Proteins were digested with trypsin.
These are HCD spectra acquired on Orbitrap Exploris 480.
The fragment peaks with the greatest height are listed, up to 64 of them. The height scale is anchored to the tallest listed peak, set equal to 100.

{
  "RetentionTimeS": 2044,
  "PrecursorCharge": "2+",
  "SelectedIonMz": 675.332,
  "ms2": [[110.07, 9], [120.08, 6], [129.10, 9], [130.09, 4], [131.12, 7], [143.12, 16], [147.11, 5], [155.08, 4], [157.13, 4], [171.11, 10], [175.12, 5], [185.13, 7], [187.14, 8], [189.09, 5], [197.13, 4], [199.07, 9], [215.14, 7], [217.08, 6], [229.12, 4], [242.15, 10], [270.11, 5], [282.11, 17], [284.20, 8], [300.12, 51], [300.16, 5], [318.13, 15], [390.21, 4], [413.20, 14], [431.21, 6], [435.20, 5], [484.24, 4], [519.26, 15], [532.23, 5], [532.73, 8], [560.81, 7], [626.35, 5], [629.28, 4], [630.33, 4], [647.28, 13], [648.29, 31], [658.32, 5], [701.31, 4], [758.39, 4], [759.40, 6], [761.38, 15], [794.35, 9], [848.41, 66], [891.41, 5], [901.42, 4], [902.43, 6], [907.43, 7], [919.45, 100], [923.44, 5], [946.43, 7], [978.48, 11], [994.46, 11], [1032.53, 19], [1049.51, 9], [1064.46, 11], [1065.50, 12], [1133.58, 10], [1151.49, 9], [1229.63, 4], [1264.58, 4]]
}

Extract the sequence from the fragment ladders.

Converting the precursor at m/z 675.332 (2+) to neutral mass gives 1348.649 Da.

y series, reading in from the C-terminus, initial value water plus a proton (19.018):
y1 175.12: +156.10 = R
y3 390.21: +215.09 = possibly N + T, or Q + S (order not shown)
y4 519.26: +129.05 = E
y5 648.29: +129.03 = E
y6 761.38: +113.09 = L/I
y7 848.41: +87.03 = S
y8 919.45: +71.04 = A
y9 1032.53: +113.08 = L/I
y10 1133.58: +101.05 = T
Delta (MH+ - last y): 216.08 = possibly D + T, or E + S (order not shown)

b series (read from the N-terminus; start 1.007, a proton):
b2 217.08: +216.07 = possibly D + T, or E + S (order not shown)
b3 318.13: +101.05 = T
b4 431.21: +113.08 = L/I

The steps fix (216.07 Da)TLASLEE(215.09 Da)R, where a mass stands for residues that they leave open. I and L are not distinguished.

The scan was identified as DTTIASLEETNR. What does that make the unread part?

The gap of 216.07 is DT, calculated 216.075.
The gap of 215.09 is TN, calculated 215.091.
The peptide's calculated mass is 1348.647 Da.

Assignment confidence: 99%
Labelled peaks: {"int. IA-CO": 157.13, "y1": 175.12, "int. IA": 185.13, "int. TI-CO": 187.14, "a2": 189.09, "int. TI-H2O": 197.13, "b2-H2O": 199.07, "int. TI": 215.14, "b2": 217.08, "b3-H2O": 300.12, "b3": 318.13, "y3": 390.21, "b4-H2O": 413.20, "b4": 431.21, "b5-H2O": 484.24, "y4": 519.26, "y5": 648.29, "y6": 761.38, "y7": 848.41, "y8-NH3": 902.43, "y8": 919.45, "y9": 1032.53, "y10": 1133.58}
Looks chimeric with: IQLEHHISPGDFPDC[Carbamidomethyl]QK [z=3] - y1 147.11, b2 242.15, y3 435.20, y5 647.28, b6 758.39, y6 794.35